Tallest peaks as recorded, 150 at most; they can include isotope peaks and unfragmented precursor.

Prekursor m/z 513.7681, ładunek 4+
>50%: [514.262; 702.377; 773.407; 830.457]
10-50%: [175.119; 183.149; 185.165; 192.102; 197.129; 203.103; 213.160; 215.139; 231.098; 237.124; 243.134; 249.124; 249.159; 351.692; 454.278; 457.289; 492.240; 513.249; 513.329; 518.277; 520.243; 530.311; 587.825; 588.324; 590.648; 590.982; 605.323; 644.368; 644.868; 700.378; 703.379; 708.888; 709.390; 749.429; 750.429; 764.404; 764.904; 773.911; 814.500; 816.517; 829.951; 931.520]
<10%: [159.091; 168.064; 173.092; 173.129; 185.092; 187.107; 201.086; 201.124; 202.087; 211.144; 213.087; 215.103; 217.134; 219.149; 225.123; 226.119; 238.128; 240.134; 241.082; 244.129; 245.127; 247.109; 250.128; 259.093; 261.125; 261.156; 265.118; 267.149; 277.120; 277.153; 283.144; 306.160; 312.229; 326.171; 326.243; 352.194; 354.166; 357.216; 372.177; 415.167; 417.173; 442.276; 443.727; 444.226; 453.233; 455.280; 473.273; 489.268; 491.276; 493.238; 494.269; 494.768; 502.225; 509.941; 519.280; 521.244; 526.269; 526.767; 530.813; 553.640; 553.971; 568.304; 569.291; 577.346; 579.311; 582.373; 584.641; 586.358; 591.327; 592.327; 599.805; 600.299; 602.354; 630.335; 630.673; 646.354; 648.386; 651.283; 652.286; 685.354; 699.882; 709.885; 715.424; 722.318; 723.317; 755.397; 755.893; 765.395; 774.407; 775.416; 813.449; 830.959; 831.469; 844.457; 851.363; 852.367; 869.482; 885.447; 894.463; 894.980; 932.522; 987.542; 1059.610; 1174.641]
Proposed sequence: YTELEELN[+0.9840]KTKPLWMR
Reliability: very high
Elemental formula: C93H146N22O28S; Explained intensity: 55%; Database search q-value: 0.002; Observed mass: 2051.043 Da; Residues the ladder does not order: T10-K11
Annotated peaks: y1 at 175.119, y2 at 306.160, y3 at 492.240, y4 at 605.323, y5 at 702.377, y5^2 at 351.692, y7 at 931.520, y8 at 1059.610, y8^2 at 530.311, y9 at 1174.641, y9^2 at 587.825, y10^2 at 644.368, y11^2 at 708.888, y12^2 at 773.407, y13^2 at 829.951, y13^3 at 553.640, y15^3 at 630.335, b2 at 265.118, y5-17 at 685.354, y6-17 at 813.449, y9-17^2 at 579.311, y11-18^2 at 699.882, y11-17^2 at 700.378, y12-18^2 at 764.404, b2-18 at 247.109, a2 at 237.124, internal-PL-28 at 183.149, internal-TE-28 at 203.103, internal-PL at 211.144, internal-TE-18 at 213.087, internal-EL-28 at 215.139, internal-EL-18 at 225.123, internal-TE at 231.098, internal-EE-18 at 241.082, internal-EL at 243.134, internal-N[+0.9840]K at 244.129, internal-EE at 259.093, internal-ELE-18 at 354.166, internal-LN[+0.9840]K at 357.216, internal-ELE at 372.177, internal-N[+0.9840]KTK at 473.273, immonium W at 159.091, a2 isotope at 238.128, y5^2 isotope at 352.194, y8^2 isotope at 530.813, y13^3 isotope at 553.971, y9^2 isotope at 588.324, y15^3 isotope at 630.673, y10^2 isotope at 644.868, y5 isotope at 703.379, y11^2 isotope at 709.390, y12-18^2 isotope at 764.904, y12^2 isotope at 773.911, y12^2 2nd isotope at 774.407, y13^2 isotope at 830.457, y13^2 2nd isotope at 830.959, y7 isotope at 932.522

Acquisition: Digest: trypsin. Instrument: Orbitrap Fusion Lumos.